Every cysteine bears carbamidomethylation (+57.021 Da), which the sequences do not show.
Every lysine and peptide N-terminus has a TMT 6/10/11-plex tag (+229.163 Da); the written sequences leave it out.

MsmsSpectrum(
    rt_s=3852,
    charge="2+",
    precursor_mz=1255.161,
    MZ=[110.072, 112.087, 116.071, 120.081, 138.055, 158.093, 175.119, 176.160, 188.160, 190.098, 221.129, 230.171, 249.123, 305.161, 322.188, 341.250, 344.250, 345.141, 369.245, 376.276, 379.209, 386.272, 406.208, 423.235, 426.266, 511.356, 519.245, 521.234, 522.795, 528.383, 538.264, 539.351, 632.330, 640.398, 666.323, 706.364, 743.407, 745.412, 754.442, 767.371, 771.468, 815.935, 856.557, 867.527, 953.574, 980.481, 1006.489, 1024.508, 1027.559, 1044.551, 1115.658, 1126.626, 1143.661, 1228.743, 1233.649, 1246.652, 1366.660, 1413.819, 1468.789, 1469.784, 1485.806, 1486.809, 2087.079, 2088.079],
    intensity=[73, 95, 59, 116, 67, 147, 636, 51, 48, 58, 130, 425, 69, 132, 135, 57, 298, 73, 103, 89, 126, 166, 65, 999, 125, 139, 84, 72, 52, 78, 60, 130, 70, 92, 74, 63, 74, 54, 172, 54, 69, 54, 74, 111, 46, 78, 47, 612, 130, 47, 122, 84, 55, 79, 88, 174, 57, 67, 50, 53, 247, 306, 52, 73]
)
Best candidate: RGITNLCVIGGDGSLTGADTFR
Assignment confidence: 90%
Runners-up: none
Modifications: only the fixed ones; Monoisotopic mass: 2508.2958 Da; Bonds covered: 10 of 21; Protein match: ATP-dependent 6-phosphofructokinase, muscle type (Pfkm, P47857); Precursor neutral mass: 2508.307 Da; Residues whose order the peaks leave open: G2-N5, L6-V8, I9-D12, G13-L15, G17-A18
Matched peaks: {"R-NH3 immonium": 112.087, "F immonium": 120.081, "y(1)-NH3": 158.093, "y(1)": 175.119, "int. TF-CO": 221.129, "intact tag": 230.171, "int. TF": 249.123, "y(2)-NH3": 305.161, "y(2)": 322.188, "int. TGAD": 345.141, "b(1)": 386.272, "y(3)-NH3": 406.208, "y(3)": 423.235, "b(2)-NH3": 426.266, "y(4)-NH3": 521.234, "a(3)": 528.383, "y(4)": 538.264, "b(3)-NH3": 539.351, "b(4)-NH3": 640.398, "y(6)": 666.323, "b(12)^2+": 743.407, "b(5)-NH3": 754.442, "y(7)": 767.371, "b(5)": 771.468, "b(6)-NH3": 867.527, "y(10)-H2O": 1006.489, "y(10)": 1024.508, "b(7)-NH3": 1027.559, "a(8)": 1115.658, "b(8)-NH3": 1126.626, "b(8)": 1143.661, "prec-NH3^2+": 1246.652, "y(14)": 1366.660, "b(12)-NH3": 1468.789, "b(12)-NH3 13C": 1469.784, "b(12)": 1485.806, "b(12) 13C": 1486.809, "b(19)": 2087.079, "b(19) 13C": 2088.079}

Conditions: The biological material was derived from Mus musculus. The sample: material: skeletal muscle. Peptides were generated by digestion with trypsin. The measurements were made on Q Exactive HF.